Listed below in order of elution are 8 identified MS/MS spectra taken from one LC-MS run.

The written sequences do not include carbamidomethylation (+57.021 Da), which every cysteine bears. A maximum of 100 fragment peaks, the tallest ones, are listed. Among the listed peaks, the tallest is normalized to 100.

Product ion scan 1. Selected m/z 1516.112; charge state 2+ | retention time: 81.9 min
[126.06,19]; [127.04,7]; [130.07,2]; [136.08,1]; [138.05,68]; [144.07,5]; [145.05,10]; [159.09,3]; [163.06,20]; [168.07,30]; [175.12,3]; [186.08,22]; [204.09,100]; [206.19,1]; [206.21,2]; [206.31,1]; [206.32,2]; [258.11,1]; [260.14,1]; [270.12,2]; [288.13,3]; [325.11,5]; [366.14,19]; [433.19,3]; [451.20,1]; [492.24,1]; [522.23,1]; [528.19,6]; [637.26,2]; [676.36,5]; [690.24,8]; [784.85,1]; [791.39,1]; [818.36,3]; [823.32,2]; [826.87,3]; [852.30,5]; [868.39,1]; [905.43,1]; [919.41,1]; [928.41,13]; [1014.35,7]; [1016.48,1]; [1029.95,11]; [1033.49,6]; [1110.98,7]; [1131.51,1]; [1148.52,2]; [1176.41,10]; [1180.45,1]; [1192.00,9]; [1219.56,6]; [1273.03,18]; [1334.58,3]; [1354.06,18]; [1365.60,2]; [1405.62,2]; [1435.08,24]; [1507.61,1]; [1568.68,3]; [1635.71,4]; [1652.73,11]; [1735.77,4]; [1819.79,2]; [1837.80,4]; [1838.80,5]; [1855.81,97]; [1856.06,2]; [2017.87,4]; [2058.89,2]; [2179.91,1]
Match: WTYADADQNDALN[Glycan:HexNAc2Hex6]R
Conf.: 90%
Alternative assignments: none in contention
Modified residues: an N-glycan of composition HexNAc2Hex6 on N13
Monoisotopic mass: 3030.1984 Da
Bond coverage: 7 of 13
Annotation: Y immonium = 136.08; HexNAc fragment oxonium = 138.05; HexNAc fragment oxonium = 144.07; W immonium = 159.09; HexNAc-2H2O oxonium = 168.07; y1 = 175.12; HexNAc-H2O oxonium = 186.08; HexNAc oxonium = 204.09; a2 = 260.14; b2-H2O = 270.12; b2 = 288.13; HexHexNAc oxonium = 366.14; b3-H2O = 433.19; b3 = 451.20; b4 = 522.23; Hex2HexNAc oxonium = 528.19; b5 = 637.26; b7 = 823.32; Y0^2 = 826.87; y8-NH3 = 928.41; y9 = 1016.48; Y2^2 = 1029.95; Y3^2 = 1110.98; y10 = 1131.51; b10 = 1180.45; Y4^2 = 1192.00; Y5^2 = 1273.03; y12 = 1365.60; Y0 = 1652.73; Y1 = 1855.81; Y2 = 2058.89

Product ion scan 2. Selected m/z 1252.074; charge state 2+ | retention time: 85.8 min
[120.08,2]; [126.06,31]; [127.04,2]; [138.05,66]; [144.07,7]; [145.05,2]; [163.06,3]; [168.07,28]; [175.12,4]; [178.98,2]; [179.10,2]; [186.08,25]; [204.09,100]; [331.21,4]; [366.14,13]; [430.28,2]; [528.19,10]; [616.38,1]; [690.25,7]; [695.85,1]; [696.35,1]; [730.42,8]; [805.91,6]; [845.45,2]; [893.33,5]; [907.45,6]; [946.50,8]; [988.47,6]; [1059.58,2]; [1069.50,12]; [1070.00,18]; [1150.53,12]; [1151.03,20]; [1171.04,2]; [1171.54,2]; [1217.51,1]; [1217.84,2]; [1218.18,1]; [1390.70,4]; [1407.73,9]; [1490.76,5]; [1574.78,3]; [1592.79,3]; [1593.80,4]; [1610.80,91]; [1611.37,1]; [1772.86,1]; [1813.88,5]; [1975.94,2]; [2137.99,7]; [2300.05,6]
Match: FSNITDNSVVGVR carrying about 1095 Da of N-glycan of unsettled composition
Conf.: 90%
Alternative assignments: none in contention
Annotation: F immonium = 120.08; HexNAc fragment oxonium = 138.05; HexNAc fragment oxonium = 144.07; HexNAc-2H2O oxonium = 168.07; y1 = 175.12; HexNAc-H2O oxonium = 186.08; HexNAc oxonium = 204.09; y3 = 331.21; HexHexNAc oxonium = 366.14; y4 = 430.28; Hex2HexNAc oxonium = 528.19; y6 = 616.38; y7 = 730.42; Y1^2 = 805.91; y8 = 845.45; Y2^2 = 907.45; y9 = 946.50; Y3^2 = 988.47; y10 = 1059.58; Y4^2 = 1069.50; Y4^2 13C = 1070.00; Y5^2 = 1150.53; Y5^2 13C = 1151.03; Y0 = 1407.73; Y1 = 1610.80; Y2 = 1813.88; Y3 = 1975.94; Y4 = 2137.99; Y5 = 2300.05

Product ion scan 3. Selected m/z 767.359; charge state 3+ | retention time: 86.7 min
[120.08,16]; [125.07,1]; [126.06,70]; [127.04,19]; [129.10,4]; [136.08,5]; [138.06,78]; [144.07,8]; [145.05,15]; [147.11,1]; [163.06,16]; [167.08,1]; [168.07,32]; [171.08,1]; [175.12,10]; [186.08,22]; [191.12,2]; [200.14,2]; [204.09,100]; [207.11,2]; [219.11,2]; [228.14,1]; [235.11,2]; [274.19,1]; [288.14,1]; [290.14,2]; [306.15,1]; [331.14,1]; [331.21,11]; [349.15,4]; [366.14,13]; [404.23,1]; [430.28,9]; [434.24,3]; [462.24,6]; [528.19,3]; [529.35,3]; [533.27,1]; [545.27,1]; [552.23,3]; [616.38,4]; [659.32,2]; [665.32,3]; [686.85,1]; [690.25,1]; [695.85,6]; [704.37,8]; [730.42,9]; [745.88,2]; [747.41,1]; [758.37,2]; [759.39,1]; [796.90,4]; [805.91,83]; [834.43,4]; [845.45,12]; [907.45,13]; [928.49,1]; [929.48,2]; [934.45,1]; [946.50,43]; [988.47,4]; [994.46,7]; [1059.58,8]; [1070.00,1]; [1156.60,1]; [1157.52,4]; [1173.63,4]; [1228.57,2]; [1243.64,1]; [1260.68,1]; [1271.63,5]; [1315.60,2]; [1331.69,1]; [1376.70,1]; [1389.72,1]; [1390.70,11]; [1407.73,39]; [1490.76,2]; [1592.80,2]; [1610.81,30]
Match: FSNITDNSVVGVR plus an N-glycan near 892 Da; its composition is open
Conf.: 90%
Alternative assignments: none in contention
Annotation: F immonium = 120.08; HexNAc fragment oxonium = 138.06; HexNAc fragment oxonium = 144.07; HexNAc-2H2O oxonium = 168.07; y1 = 175.12; HexNAc-H2O oxonium = 186.08; internal NI-CO = 200.14; HexNAc oxonium = 204.09; a2 = 207.11; internal NI = 228.14; b2 = 235.11; y2 = 274.19; b3-H2O = 331.14; y3 = 331.21; b3 = 349.15; HexHexNAc oxonium = 366.14; y4 = 430.28; a4 = 434.24; b4 = 462.24; Hex2HexNAc oxonium = 528.19; y5 = 529.35; b5-H2O = 545.27; y6 = 616.38; Y3^3 = 659.32; Y0^2 = 704.37; y7 = 730.42; Y1^2 = 805.91; y8 = 845.45; Y2^2 = 907.45; y9-H2O = 928.49; y9 = 946.50; Y3^2 = 988.47; y10 = 1059.58; y11-NH3 = 1156.60; y11 = 1173.63; y12-NH3 = 1243.64; Y0 = 1407.73; Y1 = 1610.81

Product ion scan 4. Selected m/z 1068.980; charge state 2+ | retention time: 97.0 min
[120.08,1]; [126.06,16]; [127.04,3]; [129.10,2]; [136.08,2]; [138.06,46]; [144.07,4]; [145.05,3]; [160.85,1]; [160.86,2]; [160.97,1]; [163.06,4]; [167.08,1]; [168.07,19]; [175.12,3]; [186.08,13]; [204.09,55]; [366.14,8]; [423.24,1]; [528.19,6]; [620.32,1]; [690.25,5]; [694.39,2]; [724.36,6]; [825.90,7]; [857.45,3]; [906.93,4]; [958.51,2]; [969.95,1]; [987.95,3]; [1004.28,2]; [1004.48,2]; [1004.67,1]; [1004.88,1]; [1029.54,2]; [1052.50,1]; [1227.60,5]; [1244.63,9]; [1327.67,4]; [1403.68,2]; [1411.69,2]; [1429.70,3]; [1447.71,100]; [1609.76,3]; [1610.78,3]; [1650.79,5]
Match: TN[Glycan:HexNAc2Hex3]ATYSALTFR
Conf.: 90%
Alternative assignments: none in contention
Modified residues: an N-glycan of composition HexNAc2Hex3 on N2
Monoisotopic mass: 2135.9369 Da
Bond coverage: 6 of 10
Annotation: F immonium = 120.08; Y immonium = 136.08; HexNAc fragment oxonium = 138.06; HexNAc fragment oxonium = 144.07; HexNAc-2H2O oxonium = 168.07; y1 = 175.12; HexNAc-H2O oxonium = 186.08; HexNAc oxonium = 204.09; HexHexNAc oxonium = 366.14; y3 = 423.24; Hex2HexNAc oxonium = 528.19; y6 = 694.39; Y1^2 = 724.36; Y2^2 = 825.90; y7 = 857.45; Y3^2 = 906.93; y8 = 958.51; Y4^2 = 987.95; y9 = 1029.54; Y0 = 1244.63; Y1 = 1447.71; Y2 = 1650.79

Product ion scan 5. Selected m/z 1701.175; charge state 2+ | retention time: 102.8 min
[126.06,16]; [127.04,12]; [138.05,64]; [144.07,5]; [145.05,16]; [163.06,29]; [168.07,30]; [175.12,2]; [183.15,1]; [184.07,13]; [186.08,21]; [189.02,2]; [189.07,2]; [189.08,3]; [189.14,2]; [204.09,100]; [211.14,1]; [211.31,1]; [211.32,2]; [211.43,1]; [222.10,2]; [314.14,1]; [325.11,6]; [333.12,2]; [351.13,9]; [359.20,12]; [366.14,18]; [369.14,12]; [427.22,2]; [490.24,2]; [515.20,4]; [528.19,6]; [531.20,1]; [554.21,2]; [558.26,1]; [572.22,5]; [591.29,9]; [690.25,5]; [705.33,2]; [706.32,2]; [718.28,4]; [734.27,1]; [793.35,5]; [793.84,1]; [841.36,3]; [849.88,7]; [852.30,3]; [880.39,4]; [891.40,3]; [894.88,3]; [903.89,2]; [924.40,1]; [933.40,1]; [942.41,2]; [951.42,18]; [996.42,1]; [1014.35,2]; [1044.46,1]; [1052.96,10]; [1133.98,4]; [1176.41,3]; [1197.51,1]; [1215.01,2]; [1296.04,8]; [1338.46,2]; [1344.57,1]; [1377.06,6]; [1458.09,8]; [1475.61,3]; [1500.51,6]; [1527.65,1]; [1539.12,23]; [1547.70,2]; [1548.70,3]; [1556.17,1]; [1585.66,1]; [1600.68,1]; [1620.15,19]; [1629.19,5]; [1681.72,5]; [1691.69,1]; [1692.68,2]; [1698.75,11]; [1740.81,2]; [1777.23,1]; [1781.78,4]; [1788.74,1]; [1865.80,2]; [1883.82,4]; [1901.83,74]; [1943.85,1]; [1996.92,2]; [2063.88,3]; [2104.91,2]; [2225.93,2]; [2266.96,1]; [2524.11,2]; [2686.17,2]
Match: IPTDMFN[Glycan:HexNAc2Hex8]SSDTMPSR
Conf.: 90%
Alternative assignments: none in contention
Modified residues: an N-glycan of composition HexNAc2Hex8 on N7
Monoisotopic mass: 3400.3202 Da
Bond coverage: 12 of 14
Annotation: HexNAc fragment oxonium = 138.05; HexNAc fragment oxonium = 144.07; HexNAc-2H2O oxonium = 168.07; y1 = 175.12; a2 = 183.15; HexNAc-H2O oxonium = 186.08; HexNAc oxonium = 204.09; b2 = 211.14; internal PTD = 314.14; y3 = 359.20; HexHexNAc oxonium = 366.14; b4 = 427.22; y4 = 490.24; Hex2HexNAc oxonium = 528.19; b5 = 558.26; y5 = 591.29; b6 = 705.33; y6 = 706.32; y7 = 793.35; Y0^2 = 849.88; y8 = 880.39; Y1^2 = 951.42; Y2^2 = 1052.96; Y3^2 = 1133.98; Y4^2 = 1215.01; Y5^2 = 1296.04; y14 = 1585.66; Y0 = 1698.75; Y1 = 1901.83; Y2 = 2104.91; Y3 = 2266.96

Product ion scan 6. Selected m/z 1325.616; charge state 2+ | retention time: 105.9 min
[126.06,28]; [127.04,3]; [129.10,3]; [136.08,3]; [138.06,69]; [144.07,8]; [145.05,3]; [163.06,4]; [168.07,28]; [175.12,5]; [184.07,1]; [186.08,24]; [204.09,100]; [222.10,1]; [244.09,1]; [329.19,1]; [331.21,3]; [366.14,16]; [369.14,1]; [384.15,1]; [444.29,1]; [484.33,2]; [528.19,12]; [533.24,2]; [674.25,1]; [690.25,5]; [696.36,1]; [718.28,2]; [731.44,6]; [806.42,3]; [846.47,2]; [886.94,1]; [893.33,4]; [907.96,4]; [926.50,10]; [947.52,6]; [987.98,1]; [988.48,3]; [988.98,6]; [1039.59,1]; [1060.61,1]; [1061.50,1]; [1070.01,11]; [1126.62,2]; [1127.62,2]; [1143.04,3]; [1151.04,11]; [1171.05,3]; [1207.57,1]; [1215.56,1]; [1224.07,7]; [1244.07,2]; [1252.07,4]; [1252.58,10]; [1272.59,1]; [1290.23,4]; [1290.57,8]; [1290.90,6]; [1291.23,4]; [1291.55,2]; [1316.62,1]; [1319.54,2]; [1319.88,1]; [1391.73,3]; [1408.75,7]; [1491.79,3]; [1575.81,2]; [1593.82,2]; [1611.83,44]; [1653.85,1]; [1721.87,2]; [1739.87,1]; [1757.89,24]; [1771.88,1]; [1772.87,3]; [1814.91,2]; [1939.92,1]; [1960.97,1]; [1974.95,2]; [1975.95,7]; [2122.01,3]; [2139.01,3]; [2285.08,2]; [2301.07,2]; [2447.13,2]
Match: YANITDSSIIGVR, glycosylated (about 1241 Da of glycan, composition uncertain)
Conf.: 90%
Alternative assignments: none in contention
Annotation: Y immonium = 136.08; HexNAc fragment oxonium = 138.06; HexNAc fragment oxonium = 144.07; HexNAc-2H2O oxonium = 168.07; y1 = 175.12; HexNAc-H2O oxonium = 186.08; HexNAc oxonium = 204.09; y3 = 331.21; HexHexNAc oxonium = 366.14; y4 = 444.29; Hex2HexNAc oxonium = 528.19; y7 = 731.44; Y1^2 = 806.42; y8 = 846.47; Y2^2 = 907.96; y9 = 947.52; Y3^2 = 988.98; y10 = 1060.61; Y4^2 = 1070.01; Y5^2 = 1151.04; Y0 = 1408.75; Y1 = 1611.83; Y1+Fuc = 1757.89; Y2 = 1814.91; Y2+Fuc = 1960.97; Y4 = 2139.01; Y5 = 2301.07

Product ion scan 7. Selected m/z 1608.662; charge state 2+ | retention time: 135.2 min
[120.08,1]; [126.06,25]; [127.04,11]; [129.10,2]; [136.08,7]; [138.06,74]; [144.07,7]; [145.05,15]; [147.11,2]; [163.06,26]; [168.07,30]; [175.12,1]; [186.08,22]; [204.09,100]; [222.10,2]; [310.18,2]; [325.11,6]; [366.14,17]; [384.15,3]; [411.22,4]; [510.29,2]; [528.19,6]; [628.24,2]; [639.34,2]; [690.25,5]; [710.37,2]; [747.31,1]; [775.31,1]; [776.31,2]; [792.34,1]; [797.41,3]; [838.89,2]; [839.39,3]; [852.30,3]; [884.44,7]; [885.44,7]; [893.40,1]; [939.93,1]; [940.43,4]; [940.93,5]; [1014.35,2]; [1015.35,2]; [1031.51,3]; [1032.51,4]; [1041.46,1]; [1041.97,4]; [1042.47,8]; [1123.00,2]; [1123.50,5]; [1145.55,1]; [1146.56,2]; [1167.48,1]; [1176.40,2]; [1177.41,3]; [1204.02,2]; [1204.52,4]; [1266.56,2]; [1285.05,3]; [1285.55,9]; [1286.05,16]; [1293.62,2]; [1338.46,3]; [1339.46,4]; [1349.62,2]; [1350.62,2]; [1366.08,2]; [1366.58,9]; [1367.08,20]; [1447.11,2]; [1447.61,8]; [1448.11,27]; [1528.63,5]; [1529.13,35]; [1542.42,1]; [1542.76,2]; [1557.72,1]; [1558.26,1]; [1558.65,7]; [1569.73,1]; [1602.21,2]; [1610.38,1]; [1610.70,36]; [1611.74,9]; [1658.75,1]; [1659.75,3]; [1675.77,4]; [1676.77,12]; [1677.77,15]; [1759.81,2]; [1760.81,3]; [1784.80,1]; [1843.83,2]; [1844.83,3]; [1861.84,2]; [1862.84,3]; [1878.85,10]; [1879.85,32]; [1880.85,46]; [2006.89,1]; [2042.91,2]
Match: YGYFNFSSAEVTYK, glycosylated (about 1541 Da of glycan, composition uncertain)
Conf.: 90%
Alternative assignments: none in contention
Annotation: F immonium = 120.08; y1-H2O = 129.10; Y immonium = 136.08; HexNAc fragment oxonium = 138.06; HexNAc fragment oxonium = 144.07; y1 = 147.11; HexNAc-2H2O oxonium = 168.07; HexNAc-H2O oxonium = 186.08; HexNAc oxonium = 204.09; y2 = 310.18; HexHexNAc oxonium = 366.14; b3 = 384.15; y3 = 411.22; y4 = 510.29; Hex2HexNAc oxonium = 528.19; b5-NH3 = 628.24; y5 = 639.34; y6 = 710.37; b6-NH3 = 775.31; b6 = 792.34; y7 = 797.41; y8 = 884.44; y8 13C = 885.44; Y1^2 = 939.93; y9 = 1031.51; y9 13C = 1032.51; Y2^2 = 1041.46; y10 = 1145.55; Y0 = 1675.77; Y1 = 1878.85

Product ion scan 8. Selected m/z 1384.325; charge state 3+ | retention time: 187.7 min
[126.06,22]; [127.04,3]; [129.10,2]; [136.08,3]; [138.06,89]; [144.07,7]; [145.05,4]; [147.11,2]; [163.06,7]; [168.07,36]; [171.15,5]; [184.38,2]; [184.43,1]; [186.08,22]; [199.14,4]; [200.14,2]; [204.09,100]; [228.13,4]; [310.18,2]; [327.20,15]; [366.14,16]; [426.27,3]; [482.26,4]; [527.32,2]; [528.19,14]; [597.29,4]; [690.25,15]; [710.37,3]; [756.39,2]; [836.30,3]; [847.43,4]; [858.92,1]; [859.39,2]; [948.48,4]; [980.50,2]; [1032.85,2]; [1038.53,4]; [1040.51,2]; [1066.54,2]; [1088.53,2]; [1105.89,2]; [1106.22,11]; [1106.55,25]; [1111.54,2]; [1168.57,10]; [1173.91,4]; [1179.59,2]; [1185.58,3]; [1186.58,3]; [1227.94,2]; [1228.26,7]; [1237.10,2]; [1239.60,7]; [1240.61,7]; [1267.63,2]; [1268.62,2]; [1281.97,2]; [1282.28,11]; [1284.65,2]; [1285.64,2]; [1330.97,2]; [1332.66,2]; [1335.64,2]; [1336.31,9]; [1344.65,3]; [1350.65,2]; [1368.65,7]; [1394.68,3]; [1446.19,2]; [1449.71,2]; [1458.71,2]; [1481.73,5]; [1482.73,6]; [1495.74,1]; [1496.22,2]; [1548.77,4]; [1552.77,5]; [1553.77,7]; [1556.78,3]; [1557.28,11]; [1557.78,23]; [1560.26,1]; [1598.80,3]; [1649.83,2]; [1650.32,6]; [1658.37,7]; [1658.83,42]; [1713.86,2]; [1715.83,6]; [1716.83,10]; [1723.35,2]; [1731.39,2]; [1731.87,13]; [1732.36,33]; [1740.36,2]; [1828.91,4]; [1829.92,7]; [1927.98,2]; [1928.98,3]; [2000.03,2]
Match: VVQVTNDTEQAVIYALEAGYTHIDTAYK plus an N-glycan near 1038 Da; its composition is open
Conf.: 90%
Alternative assignments: none in contention
Annotation: y1-H2O = 129.10; Y immonium = 136.08; HexNAc fragment oxonium = 138.06; HexNAc fragment oxonium = 144.07; y1 = 147.11; HexNAc-2H2O oxonium = 168.07; a2 = 171.15; HexNAc-H2O oxonium = 186.08; b2 = 199.14; internal VQ-CO = 200.14; HexNAc oxonium = 204.09; internal VQ = 228.13; y2 = 310.18; b3 = 327.20; HexHexNAc oxonium = 366.14; b4 = 426.27; y4 = 482.26; b5 = 527.32; Hex2HexNAc oxonium = 528.19; y5 = 597.29; y6 = 710.37; b7 = 756.39; y7 = 847.43; y8 = 948.48; Y1^3 = 1105.89; y9 = 1111.54; y10 = 1168.57; b11 = 1185.58; b11 13C = 1186.58; y11 = 1239.60; y11 13C = 1240.61; b12-NH3 = 1267.63; b12-NH3 13C = 1268.62; b12 = 1284.65; b12 13C = 1285.64; y24-NH3^2 = 1335.64; y12 = 1368.65; y13 = 1481.73; y13 13C = 1482.73; y14 = 1552.77; y14 13C = 1553.77; Y0^2 = 1556.78; y15 = 1715.83; y15 13C = 1716.83; y16 = 1828.91; y16 13C = 1829.92; y17 = 1927.98; y17 13C = 1928.98

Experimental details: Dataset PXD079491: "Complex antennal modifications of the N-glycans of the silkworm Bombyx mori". The sample originates from Bombyx mori. Recorded for this sample: extract: HILIC glycopeptide enrichment, trypsin in-solution digest. Peptides were generated by digestion with trypsin. Fragmentation: HCD; instrument: Q Exactive HF.